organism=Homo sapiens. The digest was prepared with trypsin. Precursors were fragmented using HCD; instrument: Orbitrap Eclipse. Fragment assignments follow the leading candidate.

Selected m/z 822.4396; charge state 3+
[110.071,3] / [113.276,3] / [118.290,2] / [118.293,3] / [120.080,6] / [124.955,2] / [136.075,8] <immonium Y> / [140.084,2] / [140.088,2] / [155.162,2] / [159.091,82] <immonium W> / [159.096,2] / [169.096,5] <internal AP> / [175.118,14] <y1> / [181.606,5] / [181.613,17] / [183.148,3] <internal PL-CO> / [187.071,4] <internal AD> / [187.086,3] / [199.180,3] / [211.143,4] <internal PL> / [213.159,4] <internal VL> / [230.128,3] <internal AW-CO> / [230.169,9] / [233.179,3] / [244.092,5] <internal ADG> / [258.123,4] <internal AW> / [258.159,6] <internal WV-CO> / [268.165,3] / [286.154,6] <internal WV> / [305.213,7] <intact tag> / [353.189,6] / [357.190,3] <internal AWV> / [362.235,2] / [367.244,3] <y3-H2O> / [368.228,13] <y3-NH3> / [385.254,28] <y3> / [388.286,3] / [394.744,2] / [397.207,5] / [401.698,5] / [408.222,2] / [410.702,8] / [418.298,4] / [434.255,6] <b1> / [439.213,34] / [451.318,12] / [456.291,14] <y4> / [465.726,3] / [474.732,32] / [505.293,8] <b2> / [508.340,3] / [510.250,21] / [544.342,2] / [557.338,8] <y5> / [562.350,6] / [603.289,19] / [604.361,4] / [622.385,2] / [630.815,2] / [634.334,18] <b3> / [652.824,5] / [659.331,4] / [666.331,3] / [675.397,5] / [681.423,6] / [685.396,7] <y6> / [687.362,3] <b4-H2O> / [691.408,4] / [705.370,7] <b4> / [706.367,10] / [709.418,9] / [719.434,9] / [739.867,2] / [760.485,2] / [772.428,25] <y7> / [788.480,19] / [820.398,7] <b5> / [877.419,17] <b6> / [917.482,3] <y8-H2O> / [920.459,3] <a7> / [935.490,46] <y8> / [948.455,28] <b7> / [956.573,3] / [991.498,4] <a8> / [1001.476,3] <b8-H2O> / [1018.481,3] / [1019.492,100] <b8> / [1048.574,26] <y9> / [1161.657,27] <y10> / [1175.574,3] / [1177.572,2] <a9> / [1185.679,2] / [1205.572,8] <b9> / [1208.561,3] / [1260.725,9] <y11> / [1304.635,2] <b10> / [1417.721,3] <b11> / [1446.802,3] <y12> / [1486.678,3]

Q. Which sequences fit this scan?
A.
1. [TMTpro]-EAEADGAAWVLLYSQTAPLR 0.99

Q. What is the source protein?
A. Programmed cell death protein 7 (PDCD7, Q8N8D1), residues 197 to 216.

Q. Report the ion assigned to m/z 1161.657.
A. Peak at m/z 1161.657, assigned y10: the last 10 residues (LLYSQTAPLR), charge 1+.

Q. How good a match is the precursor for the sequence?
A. Theoretical m/z = 822.4380, thus error = +1.9 ppm.